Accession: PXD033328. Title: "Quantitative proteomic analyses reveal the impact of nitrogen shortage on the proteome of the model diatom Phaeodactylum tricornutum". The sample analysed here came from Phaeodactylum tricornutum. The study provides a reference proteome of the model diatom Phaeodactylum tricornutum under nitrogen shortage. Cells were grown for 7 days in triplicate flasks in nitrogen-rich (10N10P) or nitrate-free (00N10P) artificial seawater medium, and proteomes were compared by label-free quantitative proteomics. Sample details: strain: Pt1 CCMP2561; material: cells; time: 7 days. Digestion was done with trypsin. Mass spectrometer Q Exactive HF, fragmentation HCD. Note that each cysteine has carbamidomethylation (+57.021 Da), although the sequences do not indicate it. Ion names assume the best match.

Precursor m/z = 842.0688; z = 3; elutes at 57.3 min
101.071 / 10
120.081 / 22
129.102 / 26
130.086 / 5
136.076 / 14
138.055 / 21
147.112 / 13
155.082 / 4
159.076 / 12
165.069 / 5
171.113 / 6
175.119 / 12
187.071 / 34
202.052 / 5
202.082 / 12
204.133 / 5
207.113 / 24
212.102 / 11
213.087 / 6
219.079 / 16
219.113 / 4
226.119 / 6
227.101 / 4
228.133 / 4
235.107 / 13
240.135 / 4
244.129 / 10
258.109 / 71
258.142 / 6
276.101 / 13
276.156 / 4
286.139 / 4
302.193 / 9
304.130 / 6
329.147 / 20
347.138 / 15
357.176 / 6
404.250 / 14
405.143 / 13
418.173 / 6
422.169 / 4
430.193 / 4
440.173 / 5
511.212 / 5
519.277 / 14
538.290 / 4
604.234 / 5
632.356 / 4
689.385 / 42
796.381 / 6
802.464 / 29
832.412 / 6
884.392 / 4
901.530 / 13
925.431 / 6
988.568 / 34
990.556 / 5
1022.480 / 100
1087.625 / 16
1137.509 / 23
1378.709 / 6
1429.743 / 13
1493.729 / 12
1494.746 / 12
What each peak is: 147.112 [y(1) +K] | 276.156 [y(2) +E] | 404.250 [y(3) +K] | 519.277 [y(4) +D] | 632.356 [y(5) +L] | 689.385 [y(6) +G] | 802.464 [y(7) +I] | 901.530 [y(8) +V] | 988.568 [y(9) +S] | 1087.625 [y(10) +V] | 1378.709 [y(13) +SGM[Oxidation]] | 1493.729 [y(14) +D] | 187.071 [b(2) +GE] | 258.109 [b(3) +A] | 405.143 [b(4) +M[Oxidation]] | 604.234 [b(6) +QA] | 129.102 [y(1)-H2O] | 130.086 [y(1)-NH3] | 258.142 [y(2)-H2O] | 1429.743 [y(14)-CH4SO] | 159.076 [a(2)] | 171.113 [internal-AV] | 219.079 [internal-AM[Oxidation]] | 244.129 [internal-DK] | 276.101 [internal-M[Oxidation]Q] | 286.139 [internal-DAV] | 304.130 [internal-GM[Oxidation]V] | 329.147 [internal-AAAD] | 347.138 [internal-AM[Oxidation]Q] | 357.176 [internal-ADAV] | 418.173 [internal-AM[Oxidation]QA] | 101.071 [Imm-Q]
Sequence: GEAM[Oxidation]QAAADAVDSGM[Oxidation]VSVIGLDKEK (99%)
PTMs: oxidation on M4 and oxidation on M15 | Theoretical neutral mass: 2523.1833 Da | Bond coverage: 16 of 24 | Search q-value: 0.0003 | Precursor neutral mass: 2523.185 Da